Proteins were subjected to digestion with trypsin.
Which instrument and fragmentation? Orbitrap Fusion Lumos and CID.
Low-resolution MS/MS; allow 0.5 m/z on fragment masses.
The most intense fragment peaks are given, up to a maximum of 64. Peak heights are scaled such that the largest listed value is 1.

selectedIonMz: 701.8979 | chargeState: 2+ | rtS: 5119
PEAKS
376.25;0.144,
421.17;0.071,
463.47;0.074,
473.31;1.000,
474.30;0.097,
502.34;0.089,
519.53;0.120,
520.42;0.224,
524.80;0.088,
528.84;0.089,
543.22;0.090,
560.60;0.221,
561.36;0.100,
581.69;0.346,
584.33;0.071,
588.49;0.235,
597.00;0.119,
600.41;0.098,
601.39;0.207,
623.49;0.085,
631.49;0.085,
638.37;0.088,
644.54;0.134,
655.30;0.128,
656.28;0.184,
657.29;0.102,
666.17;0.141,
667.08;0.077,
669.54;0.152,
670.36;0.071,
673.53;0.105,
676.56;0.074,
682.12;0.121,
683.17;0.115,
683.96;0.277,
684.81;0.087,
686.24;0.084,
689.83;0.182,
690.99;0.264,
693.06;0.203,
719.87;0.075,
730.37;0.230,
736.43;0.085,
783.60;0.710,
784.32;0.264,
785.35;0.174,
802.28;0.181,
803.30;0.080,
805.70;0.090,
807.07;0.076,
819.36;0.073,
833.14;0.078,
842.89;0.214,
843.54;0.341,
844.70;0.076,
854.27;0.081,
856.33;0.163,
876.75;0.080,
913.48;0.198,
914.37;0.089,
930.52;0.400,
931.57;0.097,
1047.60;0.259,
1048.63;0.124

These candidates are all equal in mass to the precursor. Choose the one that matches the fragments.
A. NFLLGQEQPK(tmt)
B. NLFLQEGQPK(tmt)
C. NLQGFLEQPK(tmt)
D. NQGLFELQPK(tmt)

C, sequence NLQGFLEQPK(tmt). Match counts for b and y ions: 8 for A, 7 for B, 13 for C and 8 for D.

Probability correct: 99%
Fragment ions:
y1: 376.25
y2: 473.31
y2 13C: 474.30
b5-NH3: 543.22
y3-NH3: 584.33
y8++: 588.49
y3: 601.39
b6-H2O: 655.30
precursor-H2O++: 693.06
y4: 730.37
b7-H2O: 784.32
y5: 843.54
y5 13C: 844.70
b8-NH3: 913.48
b8-NH3 13C: 914.37
b8: 930.52
b8 13C: 931.57
y7: 1047.60
y7 13C: 1048.63